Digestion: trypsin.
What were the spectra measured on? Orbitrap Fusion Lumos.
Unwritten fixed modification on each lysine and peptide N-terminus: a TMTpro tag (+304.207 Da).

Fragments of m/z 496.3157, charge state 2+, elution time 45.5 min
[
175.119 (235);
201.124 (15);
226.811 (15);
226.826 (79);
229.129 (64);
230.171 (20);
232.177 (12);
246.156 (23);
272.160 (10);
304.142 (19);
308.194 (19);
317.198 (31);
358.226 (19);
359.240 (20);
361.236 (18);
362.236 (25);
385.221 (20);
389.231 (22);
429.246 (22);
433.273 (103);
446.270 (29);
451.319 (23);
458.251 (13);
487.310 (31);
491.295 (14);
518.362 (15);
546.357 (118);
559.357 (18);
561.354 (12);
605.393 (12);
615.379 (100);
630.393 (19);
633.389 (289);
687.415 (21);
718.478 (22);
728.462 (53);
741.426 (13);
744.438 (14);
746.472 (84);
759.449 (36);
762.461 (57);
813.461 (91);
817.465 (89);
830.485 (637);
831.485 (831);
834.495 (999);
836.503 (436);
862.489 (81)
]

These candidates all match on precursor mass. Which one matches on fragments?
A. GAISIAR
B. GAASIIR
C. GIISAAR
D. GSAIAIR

GAISIAR, choice A. How many b and y ions does each candidate match? 11 for A, 5 for B, 6 for C and 5 for D.

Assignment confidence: 0.99
Explained peaks: 175.119: y1; 246.156: y2; 359.240: y3; 446.270: y4; 559.357: y5; 630.393: y6; 362.236: b1; 433.273: b2; 546.357: b3; 633.389: b4; 746.472: b5; 229.129: y2-NH3; 429.246: y4-NH3; 615.379: b4-H2O; 728.462: b5-H2O; 518.362: a3; 605.393: a4; 718.478: a5; 487.310: precursor-H2O(2+); 272.160: int AIS